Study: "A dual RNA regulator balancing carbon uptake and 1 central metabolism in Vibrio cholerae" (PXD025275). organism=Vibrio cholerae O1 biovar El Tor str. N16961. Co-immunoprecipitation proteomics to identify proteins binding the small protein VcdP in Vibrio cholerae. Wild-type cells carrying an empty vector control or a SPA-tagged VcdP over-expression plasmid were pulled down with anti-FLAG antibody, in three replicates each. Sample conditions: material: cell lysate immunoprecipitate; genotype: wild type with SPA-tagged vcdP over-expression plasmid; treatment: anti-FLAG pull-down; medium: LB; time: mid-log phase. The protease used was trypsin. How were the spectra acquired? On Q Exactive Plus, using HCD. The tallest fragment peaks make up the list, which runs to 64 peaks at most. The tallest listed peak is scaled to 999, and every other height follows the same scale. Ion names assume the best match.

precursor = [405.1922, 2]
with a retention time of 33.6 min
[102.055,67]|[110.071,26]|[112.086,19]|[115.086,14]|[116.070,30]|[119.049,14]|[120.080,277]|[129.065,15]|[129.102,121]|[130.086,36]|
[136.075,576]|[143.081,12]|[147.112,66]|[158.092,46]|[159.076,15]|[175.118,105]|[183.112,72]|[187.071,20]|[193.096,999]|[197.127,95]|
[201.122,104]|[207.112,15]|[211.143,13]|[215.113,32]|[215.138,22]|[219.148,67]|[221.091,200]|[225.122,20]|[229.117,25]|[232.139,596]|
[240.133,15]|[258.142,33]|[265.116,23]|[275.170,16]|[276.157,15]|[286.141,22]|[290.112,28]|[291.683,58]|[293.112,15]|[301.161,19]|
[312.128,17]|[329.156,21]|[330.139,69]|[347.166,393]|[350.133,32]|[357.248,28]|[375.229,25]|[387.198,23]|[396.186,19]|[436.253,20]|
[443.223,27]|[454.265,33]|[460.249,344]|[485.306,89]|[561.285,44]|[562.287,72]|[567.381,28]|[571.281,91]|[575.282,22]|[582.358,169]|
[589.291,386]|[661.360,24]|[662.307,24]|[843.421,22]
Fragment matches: 175.118 is y1; 232.139 is y2; 347.166 is y3; 460.249 is y4; 589.291 is y5; 221.091 is b2; 350.133 is b3; 158.092 is y1-NH3; 215.113 is y2-NH3; 329.156 is y3-H2O; 330.139 is y3-NH3; 443.223 is y4-NH3; 571.281 is y5-H2O; 286.141 is y5-H2O++; 193.096 is a2; 396.186 is parent-H2O++; 201.122 is internal LN[Deamidated]-CO; 229.117 is internal LN[Deamidated]; 265.116 is internal YE-CO; 293.112 is internal YE; 102.055 is imm E; 112.086 is imm R-NH3; 136.075 is imm Y
Leading candidate: GYELN[Deamidated]GR
Estimated probability: 99%
PTMs: deamidation on N5; Formula: C34H52N10O13; Theoretical neutral mass: 808.3715 Da; Precursor mass error: -2.1 ppm; Matched intensity: 70%; Cleavages seen: 5 of 6; Protein match: Protein GrpE (grpE, O30862); Neutral mass: 808.370 Da; Order taken from the database: G1-Y2